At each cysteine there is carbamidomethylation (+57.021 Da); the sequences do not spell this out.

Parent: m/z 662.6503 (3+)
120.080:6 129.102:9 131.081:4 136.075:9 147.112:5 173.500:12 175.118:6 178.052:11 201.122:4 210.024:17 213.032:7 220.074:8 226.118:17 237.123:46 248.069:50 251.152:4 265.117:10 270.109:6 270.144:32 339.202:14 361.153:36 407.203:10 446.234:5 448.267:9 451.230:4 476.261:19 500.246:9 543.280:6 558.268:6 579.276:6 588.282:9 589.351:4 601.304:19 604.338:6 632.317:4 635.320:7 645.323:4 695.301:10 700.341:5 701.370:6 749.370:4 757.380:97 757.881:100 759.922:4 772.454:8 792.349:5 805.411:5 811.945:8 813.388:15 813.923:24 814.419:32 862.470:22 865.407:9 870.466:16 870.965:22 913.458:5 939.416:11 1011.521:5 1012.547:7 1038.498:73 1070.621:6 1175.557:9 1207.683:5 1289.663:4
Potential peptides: {"KWENPPPSNAGLEDFER": "probable"}
Mods: none
Formula: C88H128N24O29
Calculated mass: 1984.9279 Da
Mass error: +0.6 ppm
Explained intensity: 6%
Bond coverage: 5 of 16
Source protein: cAMP-dependent protein kinase catalytic subunit beta (Prkacb, P68181)
Order not fixed by the main ion series: K1-N4, P5-A10, G11-L12, E13-D14, F15-E16
Identified fragments:
imm(F) 120.080
y1 175.118
y3++ 226.118
y3 451.230
b4 558.268
y5 695.301
y7 865.407
Probably co-isolated: SCLLPQLHPQPDSGPQGR (3+), giving b2 248.069, b3 361.153, y6 601.304, y8 813.388, y10 1038.498, y11 1175.557

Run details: The sample material stems from Mus musculus. Cells lysed in 4% sodium deoxycholate, reduced with DTT, alkylated with iodoacetamide, trypsin digested overnight, SDC removed by TFA precipitation, desalted on Oasis HLB µElution plate; LC-MS/MS on Orbitrap Fusion Lumos. Proteins were cut into peptides with trypsin. The measurements used Orbitrap Fusion Lumos as the mass spectrometer and HCD for fragmentation.